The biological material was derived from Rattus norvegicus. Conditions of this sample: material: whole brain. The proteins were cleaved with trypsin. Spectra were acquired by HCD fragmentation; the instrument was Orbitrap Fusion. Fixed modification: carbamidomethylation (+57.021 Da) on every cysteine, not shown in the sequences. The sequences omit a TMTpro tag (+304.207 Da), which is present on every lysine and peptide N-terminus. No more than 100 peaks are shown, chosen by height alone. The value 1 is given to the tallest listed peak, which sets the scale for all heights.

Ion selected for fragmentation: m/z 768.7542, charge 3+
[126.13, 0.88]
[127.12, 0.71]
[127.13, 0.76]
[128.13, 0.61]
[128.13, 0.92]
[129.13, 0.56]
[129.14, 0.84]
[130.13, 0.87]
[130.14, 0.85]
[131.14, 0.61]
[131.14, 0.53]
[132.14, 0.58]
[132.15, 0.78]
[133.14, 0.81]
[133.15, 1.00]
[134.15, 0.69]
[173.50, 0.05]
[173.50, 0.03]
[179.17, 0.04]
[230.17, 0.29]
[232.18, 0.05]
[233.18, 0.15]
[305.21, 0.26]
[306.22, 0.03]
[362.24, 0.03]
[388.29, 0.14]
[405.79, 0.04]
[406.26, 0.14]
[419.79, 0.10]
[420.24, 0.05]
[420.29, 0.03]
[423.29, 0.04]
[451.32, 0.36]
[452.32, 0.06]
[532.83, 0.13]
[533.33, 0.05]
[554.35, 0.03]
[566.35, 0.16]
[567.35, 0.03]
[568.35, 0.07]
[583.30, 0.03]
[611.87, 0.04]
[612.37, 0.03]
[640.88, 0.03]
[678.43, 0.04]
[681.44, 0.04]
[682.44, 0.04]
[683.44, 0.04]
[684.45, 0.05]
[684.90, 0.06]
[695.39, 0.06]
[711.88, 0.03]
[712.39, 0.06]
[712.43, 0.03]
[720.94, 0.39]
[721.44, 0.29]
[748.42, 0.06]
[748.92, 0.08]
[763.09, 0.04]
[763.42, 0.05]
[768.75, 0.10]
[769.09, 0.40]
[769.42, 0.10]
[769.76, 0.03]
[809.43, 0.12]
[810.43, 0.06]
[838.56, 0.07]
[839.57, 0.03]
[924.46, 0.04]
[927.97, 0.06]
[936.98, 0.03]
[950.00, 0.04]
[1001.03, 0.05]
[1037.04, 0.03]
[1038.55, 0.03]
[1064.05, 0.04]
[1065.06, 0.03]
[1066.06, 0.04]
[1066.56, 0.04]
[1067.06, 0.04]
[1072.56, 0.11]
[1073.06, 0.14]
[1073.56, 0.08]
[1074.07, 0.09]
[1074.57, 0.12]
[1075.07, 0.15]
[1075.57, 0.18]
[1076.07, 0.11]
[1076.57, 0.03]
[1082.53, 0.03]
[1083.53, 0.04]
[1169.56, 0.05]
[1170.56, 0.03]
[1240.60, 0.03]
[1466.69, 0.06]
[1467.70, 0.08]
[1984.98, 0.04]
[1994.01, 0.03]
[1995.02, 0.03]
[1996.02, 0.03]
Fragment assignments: reporter ion = 133.15 | reporter ion = 128.13 | reporter ion = 126.13 | reporter ion = 130.13 | reporter ion = 130.14 | reporter ion = 129.14 | reporter ion = 133.14 | reporter ion = 132.15 | reporter ion = 127.13 | reporter ion = 127.12 | reporter ion = 134.15 | reporter ion = 128.13 | reporter ion = 131.14 | reporter ion = 132.14 | reporter ion = 129.13 | reporter ion = 131.14 | y1 = 451.32 | cleaved tag = 305.21 | y2 = 566.35 | b1 = 406.26 | b4²⁺ = 532.83 | y4 = 809.43 | b2²⁺ = 419.79 | prec³⁺ = 768.75 | y11 isotope = 1467.70 | b9²⁺ isotope = 748.92 | b2 = 838.56 | b5²⁺ = 568.35 | b9²⁺ = 748.42 | y11 = 1466.69 | y4 isotope = 810.43 | y1 isotope = 452.32 | y3 = 695.39 | prec-NH3³⁺ isotope = 763.42 | y8 = 1169.56 | b4²⁺ isotope = 533.33 | y12²⁺ = 950.00 | y5 = 924.46 | b6²⁺ = 611.87 | prec-NH3³⁺ = 763.09 | y7 isotope = 1083.53 | b6²⁺ isotope = 612.37 | b2²⁺ isotope = 420.29 | y8 isotope = 1170.56 | y9 = 1240.60 | y7 = 1082.53 | y2 isotope = 567.35 | b2 isotope = 839.57 | cleaved tag isotope = 306.22
Leading candidate: TKPEASGTDNEDK, probability 0.99
Modified residues: only the fixed ones; Calculated mass: 2303.2427 Da; Cleavages seen: 10 of 12; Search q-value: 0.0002; Observed mass: 2303.241 Da; Stretches of unproven order: P3-E4, G7-T8